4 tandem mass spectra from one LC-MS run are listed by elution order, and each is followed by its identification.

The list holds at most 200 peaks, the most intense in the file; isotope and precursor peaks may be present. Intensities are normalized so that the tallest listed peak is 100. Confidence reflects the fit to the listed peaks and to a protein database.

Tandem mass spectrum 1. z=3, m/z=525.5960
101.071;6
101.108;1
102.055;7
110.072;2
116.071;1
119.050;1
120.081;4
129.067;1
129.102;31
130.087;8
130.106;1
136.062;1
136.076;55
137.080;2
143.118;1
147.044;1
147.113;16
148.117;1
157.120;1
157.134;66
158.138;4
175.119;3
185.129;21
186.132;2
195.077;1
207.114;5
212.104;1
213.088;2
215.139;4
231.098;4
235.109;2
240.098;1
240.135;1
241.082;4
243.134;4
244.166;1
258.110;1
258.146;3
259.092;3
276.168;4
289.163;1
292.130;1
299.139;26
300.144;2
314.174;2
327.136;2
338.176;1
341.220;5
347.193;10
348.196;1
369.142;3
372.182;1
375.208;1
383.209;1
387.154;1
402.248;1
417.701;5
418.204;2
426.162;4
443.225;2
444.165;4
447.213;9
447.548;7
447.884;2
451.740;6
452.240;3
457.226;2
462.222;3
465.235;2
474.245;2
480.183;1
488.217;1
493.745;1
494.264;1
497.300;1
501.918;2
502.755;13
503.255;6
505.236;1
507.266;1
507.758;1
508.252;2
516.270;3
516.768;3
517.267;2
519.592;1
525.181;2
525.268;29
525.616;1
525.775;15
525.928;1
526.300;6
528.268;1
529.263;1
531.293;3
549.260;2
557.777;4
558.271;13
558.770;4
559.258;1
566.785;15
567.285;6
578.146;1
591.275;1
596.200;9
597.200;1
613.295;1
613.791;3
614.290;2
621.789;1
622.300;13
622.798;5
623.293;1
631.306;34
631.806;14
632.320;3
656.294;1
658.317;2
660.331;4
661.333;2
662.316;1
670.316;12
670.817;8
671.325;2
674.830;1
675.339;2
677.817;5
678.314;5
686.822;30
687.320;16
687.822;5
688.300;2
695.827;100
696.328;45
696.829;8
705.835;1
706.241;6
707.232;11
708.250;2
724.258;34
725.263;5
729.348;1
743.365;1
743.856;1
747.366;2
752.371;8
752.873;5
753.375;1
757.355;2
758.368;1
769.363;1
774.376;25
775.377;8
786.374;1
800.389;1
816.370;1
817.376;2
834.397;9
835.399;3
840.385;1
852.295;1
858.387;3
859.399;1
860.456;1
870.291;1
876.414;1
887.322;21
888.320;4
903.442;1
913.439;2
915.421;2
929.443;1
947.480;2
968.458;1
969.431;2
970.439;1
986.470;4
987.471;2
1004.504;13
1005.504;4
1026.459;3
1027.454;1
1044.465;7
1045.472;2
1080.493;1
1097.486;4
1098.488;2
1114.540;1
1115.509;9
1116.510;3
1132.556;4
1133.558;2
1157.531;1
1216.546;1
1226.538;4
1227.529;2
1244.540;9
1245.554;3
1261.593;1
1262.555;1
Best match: ALEEQGISREDAEK (0.99)
Molecular formula: C64H107N19O27
Calculated mass: 1573.7584 Da
Mass error: +4.9 ppm
Bond coverage: 11 of 13
What each peak is: y12^2 695.827 | a2 157.134 | y12^2+i 696.328 | y11^2 631.306 | y1-H2O 129.102 | y12-H2O^2 686.822 | b2 185.129 | y12-H2O^2+i 687.320 | y1 147.113 | y10^2 566.785 | y11^2+i 631.806 | y10-NH3^2 558.271 | y11-H2O^2 622.300 | y9 1004.504 | y9^2 502.755 | y3 347.193 | y7 834.397 | y13^2 752.371 | y12^2+2i 696.829 | y1-NH3 130.087 | imm. E 102.055 | y10^2+i 567.285 | imm. Q 101.071 | y9^2+i 503.255 | y7^2 417.701 | y13^2+i 752.873 | y11-H2O^2+i 622.798 | y12-H2O^2+2i 687.822 | int. LE-CO 215.139 | int. EE-H2O 241.082 | y9+i 1005.504 | y10-H2O^2 557.777 | a2+i 158.138 | y10-NH3^2+i 558.770 | y10 1132.556 | int. LE 243.134 | int. EE-CO 231.098 | y2-H2O 258.146 | int. EEQ-H2O 369.142 | int. EE 259.092 | y7+i 835.399 | y4 462.222 | y8-H2O^2 465.235 | y6 747.366 | b2+i 186.132 | y7-NH3 817.376 | y7^2+i 418.204 | b3 314.174 | y8 947.480 | y8^2 474.245 | y10+i 1133.558 | y13^3 501.918 | int. EQ 258.110 | y1-H2O+i 130.106 | y6-H2O 729.348 | y13-H2O^2 743.365 | int. EEQ 387.154 | y1+i 148.117 | b13-H2O^2 705.835 | int. EQ-H2O 240.098 | y13^2+2i 753.375 | y3+i 348.196 | p-H2O^3 519.592 | y13-NH3^2 743.856 | y11 1261.593 | y9-H2O^2 493.745 | imm. K 101.108

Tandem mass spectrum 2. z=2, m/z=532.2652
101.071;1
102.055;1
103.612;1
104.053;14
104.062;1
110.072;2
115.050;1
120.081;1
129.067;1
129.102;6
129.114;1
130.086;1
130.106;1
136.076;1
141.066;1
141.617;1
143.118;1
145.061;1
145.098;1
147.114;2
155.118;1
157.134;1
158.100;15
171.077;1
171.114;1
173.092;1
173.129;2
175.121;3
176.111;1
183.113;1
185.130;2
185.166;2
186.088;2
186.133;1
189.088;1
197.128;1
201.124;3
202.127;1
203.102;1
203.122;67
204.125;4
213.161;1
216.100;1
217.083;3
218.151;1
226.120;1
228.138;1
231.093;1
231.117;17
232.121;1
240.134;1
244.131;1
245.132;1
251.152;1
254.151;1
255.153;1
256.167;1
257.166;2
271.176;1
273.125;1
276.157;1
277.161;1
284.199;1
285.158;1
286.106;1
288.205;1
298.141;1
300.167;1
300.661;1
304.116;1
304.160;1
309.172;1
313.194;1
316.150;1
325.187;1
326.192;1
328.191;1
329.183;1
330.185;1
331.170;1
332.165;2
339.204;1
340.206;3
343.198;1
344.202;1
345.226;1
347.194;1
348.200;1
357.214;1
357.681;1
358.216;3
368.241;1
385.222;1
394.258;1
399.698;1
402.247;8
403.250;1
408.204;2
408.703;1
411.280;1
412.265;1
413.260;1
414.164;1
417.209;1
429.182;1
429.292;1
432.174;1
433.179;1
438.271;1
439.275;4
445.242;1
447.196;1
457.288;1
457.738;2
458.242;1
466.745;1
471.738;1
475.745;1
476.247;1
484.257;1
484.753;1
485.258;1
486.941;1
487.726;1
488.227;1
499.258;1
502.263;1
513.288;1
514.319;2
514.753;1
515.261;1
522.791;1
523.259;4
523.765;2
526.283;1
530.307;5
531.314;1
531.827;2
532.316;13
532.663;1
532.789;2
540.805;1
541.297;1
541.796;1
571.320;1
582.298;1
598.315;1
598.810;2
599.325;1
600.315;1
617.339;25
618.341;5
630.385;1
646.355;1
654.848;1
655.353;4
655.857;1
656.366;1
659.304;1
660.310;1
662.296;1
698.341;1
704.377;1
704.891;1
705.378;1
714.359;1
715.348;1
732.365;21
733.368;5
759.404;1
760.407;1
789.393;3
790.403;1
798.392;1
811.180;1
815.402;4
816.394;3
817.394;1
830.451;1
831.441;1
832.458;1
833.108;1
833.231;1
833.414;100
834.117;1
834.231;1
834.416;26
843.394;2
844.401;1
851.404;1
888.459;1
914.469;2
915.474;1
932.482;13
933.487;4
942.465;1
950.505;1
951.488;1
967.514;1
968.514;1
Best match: MVTDSQGGLR (0.99)
Molecular formula: C42H74N14O16S
Calculated mass: 1062.5128 Da
Mass error: +2.9 ppm
Bond coverage: 9 of 9
What each peak is: y8 833.414 | a2 203.122 | y8+i 834.416 | y6 617.339 | y7 732.365 | b2 231.117 | imm. M 104.053 | y9 932.482 | y4 402.247 | y5 530.307 | y6+i 618.341 | y7+i 733.368 | p-H2O^2 523.259 | y9+i 933.487 | a2+i 204.125 | y8-H2O 815.402 | int. VT 201.124 | y1 175.121 | int. TD 217.083 | y8-NH3 816.394 | y9-H2O 914.469 | y9-H2O^2 457.738 | y8-H2O^2 408.204 | b3 332.165 | p-H2O^2+i 523.765 | int. VT-CO 173.129 | y8^2 417.209 | y3 345.226 | b2+i 232.121 | y6-NH3 600.315 | int. GL-CO 143.118 | int. VT+i 202.127 | int. TD-CO 189.088 | y9-H2O+i 915.474 | y9-H2O^2+i 458.242 | y4+i 403.250 | y7-H2O 714.359 | y4-NH3 385.222 | y5+i 531.314 | imm. Q 101.071 | int. TDS 304.116 | int. VT-H2O 183.113 | b4 447.196 | imm. R 129.114 | int. TDS-H2O 286.106 | int. TDSQ 432.174 | int. SQ 216.100 | y8-NH3+i 817.394 | y6-H2O^2 300.167 | y9^2 466.745 | y7-H2O^2 357.681 | y6^2 309.172 | int. VTD-H2O 298.141 | int. GL 171.114 | int. VTD 316.150 | b4-H2O 429.182 | y2 288.205 | y6-NH3^2 300.661 | y8-H2O^2+i 408.703 | y2-NH3 271.176
Likely interfering peptide: GGAVLDIHAEKGSPNK [z=3] - b2 115.050 | y1 147.114 | b3 186.088 | b4 285.158 | y4 445.242 | y5 502.263 | y7 759.404

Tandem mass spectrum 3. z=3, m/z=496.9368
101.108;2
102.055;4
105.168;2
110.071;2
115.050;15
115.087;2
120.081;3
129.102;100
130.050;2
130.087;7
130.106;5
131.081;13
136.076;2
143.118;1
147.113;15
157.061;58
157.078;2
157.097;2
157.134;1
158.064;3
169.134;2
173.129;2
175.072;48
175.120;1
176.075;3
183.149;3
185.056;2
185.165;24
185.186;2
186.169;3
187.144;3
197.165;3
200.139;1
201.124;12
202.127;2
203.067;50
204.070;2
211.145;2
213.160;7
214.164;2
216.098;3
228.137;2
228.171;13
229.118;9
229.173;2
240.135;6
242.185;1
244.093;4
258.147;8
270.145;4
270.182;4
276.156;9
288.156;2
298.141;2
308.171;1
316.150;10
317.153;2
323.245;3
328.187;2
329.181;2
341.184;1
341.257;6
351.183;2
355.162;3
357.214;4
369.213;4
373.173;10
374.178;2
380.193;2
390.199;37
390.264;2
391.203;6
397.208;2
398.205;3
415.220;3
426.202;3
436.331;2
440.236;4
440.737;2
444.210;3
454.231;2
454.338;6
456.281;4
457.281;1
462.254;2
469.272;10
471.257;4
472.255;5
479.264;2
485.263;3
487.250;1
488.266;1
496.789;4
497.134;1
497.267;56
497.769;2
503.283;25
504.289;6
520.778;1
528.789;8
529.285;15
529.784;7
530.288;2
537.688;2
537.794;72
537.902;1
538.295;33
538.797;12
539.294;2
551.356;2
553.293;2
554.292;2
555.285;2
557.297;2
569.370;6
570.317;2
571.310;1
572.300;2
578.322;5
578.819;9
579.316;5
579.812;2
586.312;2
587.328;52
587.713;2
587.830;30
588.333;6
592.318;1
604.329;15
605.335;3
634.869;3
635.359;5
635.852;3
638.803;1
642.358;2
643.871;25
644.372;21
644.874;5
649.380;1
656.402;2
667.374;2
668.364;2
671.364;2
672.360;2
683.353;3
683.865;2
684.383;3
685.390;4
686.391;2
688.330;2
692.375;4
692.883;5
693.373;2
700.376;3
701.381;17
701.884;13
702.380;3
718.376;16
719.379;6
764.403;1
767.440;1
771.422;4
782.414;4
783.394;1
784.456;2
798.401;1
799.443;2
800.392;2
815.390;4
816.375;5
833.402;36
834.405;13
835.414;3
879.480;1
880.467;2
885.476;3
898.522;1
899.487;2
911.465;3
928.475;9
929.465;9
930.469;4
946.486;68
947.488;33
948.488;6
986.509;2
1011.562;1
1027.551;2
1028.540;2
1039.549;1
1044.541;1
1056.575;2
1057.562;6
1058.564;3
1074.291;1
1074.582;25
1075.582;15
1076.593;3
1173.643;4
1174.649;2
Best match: SDIVKLDNTINEK (0.99)
Molecular formula: C63H109N17O24
Calculated mass: 1487.7831 Da
Mass error: +3.6 ppm
Bond coverage: 12 of 12
What each peak is: y1-H2O 129.102 | y9^2 537.794 | y8 946.486 | y10^2 587.328 | b2 203.067 | a2 175.072 | y3 390.199 | y7 833.402 | y9^2+i 538.295 | y8+i 947.488 | y10^2+i 587.830 | y11^2 643.871 | y9 1074.582 | y4 503.283 | int. IV-CO 185.165 | y11^2+i 644.372 | y12^2 701.381 | y6 718.376 | y9+i 1075.582 | y5 604.329 | y9-NH3^2 529.285 | y1 147.113 | int. VK 228.171 | y7+i 834.405 | y12^2+i 701.884 | int. DI-CO 201.124 | y9^2+2i 538.797 | b3 316.150 | y3-NH3 373.173 | int. DI 229.118 | y8-NH3 929.465 | y10-NH3^2 578.819 | y8-H2O 928.475 | y2 276.156 | y9-H2O^2 528.789 | y2-H2O 258.147 | int. IV 213.160 | y9-NH3^2+i 529.784 | y1-NH3 130.087 | y3+i 391.203 | y10^2+2i 588.333 | y9-NH3 1057.562 | y6+i 719.379 | y8+2i 948.488 | y4+i 504.289 | int. IVKL 454.338 | int. IVK 341.257 | y10-H2O^2 578.322 | y11^2+2i 644.874 | y1-H2O+i 130.106 | y11-NH3^2 635.359 | y7-NH3 816.375 | y10-NH3^2+i 579.316 | y12-H2O^2+i 692.883 | y7-H2O 815.390 | y10 1173.643 | int. DIVK 456.281 | y8-NH3+i 930.469 | int. KLD 357.214 | b7 771.422 | int. KLDN 471.257 | int. NE 244.093 | imm. E 102.055 | y12-H2O^2 692.375 | int. LDNT 444.210 | y12^2+2i 702.380 | y11-H2O^2 634.869 | b8 885.476 | y5+i 605.335 | b4 415.220 | y9-NH3+i 1058.564 | y9+2i 1076.593 | y7+2i 835.414 | a2+i 176.075 | int. IV-CO+i 186.169 | int. NT 216.098 | imm. K 101.108 | y9-H2O 1056.575 | a3 288.156 | y10+i 1174.649 | int. DIV 328.187 | y9^2+3i 539.294 | b2+i 204.070 | y9-NH3^2+2i 530.288 | int. VK+i 229.173 | y3-NH3+i 374.178 | y10-NH3^2+2i 579.812 | b9 986.509 | b3-H2O 298.141 | int. IV+i 214.164 | b2-H2O 185.056 | b3+i 317.153 | int. NTI 329.181 | int. DI-CO+i 202.127 | b4-H2O 397.208 | b6 656.402 | int. DIVK+i 457.281 | int. KL 242.185

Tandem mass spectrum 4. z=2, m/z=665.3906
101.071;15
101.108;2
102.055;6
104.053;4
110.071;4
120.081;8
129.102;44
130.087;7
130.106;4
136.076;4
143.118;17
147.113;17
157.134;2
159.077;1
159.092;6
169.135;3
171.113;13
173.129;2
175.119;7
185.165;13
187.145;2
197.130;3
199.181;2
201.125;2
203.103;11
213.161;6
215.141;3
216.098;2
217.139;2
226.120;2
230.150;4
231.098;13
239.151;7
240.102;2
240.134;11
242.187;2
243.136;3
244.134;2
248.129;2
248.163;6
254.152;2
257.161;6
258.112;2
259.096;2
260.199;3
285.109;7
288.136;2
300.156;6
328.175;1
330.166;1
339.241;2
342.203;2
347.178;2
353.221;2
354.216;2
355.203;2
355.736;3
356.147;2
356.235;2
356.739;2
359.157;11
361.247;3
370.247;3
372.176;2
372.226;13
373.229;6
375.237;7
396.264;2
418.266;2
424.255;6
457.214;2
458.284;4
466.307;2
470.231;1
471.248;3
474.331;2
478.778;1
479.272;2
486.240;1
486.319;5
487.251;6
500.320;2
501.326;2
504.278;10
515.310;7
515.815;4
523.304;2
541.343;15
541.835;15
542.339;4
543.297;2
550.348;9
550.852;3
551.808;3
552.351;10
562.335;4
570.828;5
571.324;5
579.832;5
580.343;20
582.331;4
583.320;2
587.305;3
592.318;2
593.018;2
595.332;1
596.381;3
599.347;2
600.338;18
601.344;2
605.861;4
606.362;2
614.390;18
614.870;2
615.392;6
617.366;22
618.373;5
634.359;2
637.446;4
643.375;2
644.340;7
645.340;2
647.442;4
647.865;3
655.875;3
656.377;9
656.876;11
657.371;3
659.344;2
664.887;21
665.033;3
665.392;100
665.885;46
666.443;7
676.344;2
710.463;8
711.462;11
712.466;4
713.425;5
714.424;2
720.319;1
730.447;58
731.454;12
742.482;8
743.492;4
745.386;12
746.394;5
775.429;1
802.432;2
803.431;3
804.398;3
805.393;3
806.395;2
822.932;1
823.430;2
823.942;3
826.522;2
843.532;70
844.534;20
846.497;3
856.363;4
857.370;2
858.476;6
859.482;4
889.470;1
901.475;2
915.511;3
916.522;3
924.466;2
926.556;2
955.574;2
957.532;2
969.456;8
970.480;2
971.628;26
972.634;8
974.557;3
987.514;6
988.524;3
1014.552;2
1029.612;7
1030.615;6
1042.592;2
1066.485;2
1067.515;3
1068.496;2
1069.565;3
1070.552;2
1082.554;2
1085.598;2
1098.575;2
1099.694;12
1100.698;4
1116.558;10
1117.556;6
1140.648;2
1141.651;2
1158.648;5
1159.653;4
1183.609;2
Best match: TEQKIILESIR (0.99)
Molecular formula: C58H104N16O19
Calculated mass: 1328.7664 Da
Mass error: +0.2 ppm
Bond coverage: 10 of 10
What each peak is: p^2 665.392 | y7 843.532 | y6 730.447 | y8 971.628 | y5 617.366 | y7+i 844.534 | b5 600.338 | imm. Q 101.071 | y9-NH3^2 541.835 | y9-H2O^2 541.343 | b2 231.098 | y6+i 731.454 | y9 1099.694 | p-NH3^2 656.876 | b3 359.157 | a2 203.103 | y4 504.278 | y9^2 550.348 | y8+i 972.634 | y1 175.119 | y3 375.237 | int. QK 257.161 | b4 487.251 | imm. E 102.055 | b6 713.425 | y8^2 486.319 | y5+i 618.373 | y9+i 1100.698 | b5-H2O 582.331 | y9-NH3^2+i 542.339 | y10-H2O^2 605.861 | y9^2+i 550.852 | int. LE 243.136 | int. QKI 370.247 | int. LE-CO 215.141 | b5+i 601.344 | int. SI 201.125 | imm. K 101.108 | int. SI-CO 173.129 | y10^2 614.870 | y5-H2O 599.347 | b9 1042.592 | b5-NH3 583.320 | int. KI 242.187 | b6+i 714.424 | y10-H2O^2+i 606.362 | int. LES 330.166 | b4-NH3 470.231
Likely interfering peptide: KSMPVMEFDNTPIKPQK [z=3] - y1 147.113 | b3 347.178 | y3 372.226 | y4 500.320 | b5 543.297 | y6 710.463

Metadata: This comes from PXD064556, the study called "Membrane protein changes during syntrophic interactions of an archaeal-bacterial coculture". Species listed for the study: Nitratidesulfovibrio vulgaris str. Hildenborough and Methanococcus maripaludis S2. Conditions of this sample: treatment: monoculture; material: whole cells; medium: CCMA medium, anaerobic, 37 °C; time: stationary phase. Proteolytic enzyme: trypsin. Spectra from Orbitrap Exploris 480, fragmentation method HCD.